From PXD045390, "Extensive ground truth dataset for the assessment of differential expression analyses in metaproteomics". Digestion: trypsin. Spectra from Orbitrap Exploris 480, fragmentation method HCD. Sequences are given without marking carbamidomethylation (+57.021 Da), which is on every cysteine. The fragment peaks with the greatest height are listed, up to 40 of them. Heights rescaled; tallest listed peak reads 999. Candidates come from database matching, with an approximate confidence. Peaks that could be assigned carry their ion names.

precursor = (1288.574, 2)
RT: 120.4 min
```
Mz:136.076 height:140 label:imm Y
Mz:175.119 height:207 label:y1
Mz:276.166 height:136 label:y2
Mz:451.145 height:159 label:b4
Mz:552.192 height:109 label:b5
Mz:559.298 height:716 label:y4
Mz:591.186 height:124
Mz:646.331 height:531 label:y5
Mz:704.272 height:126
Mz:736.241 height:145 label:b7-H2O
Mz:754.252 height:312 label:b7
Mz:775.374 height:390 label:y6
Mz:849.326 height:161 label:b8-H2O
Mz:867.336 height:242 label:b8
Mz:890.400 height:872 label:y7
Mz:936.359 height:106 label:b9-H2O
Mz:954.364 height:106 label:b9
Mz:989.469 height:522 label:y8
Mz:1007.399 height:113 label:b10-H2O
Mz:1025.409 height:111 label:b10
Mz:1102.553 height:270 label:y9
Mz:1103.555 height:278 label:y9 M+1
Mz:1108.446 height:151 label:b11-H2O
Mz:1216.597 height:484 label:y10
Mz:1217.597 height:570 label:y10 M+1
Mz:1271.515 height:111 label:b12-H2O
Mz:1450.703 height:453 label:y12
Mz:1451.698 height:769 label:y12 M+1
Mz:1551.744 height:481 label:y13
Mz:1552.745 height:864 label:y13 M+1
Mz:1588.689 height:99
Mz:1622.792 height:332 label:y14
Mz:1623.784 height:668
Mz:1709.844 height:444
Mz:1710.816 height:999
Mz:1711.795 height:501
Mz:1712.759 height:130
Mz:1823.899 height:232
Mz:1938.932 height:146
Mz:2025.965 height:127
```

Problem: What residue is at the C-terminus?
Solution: Arginine (R).

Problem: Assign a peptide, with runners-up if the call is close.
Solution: YDGDTSDLSATYANLVDESPWTR
Estimated probability: 99%
Other candidates: none

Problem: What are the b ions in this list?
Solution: b4, b5, b7, b8, b9 and b10.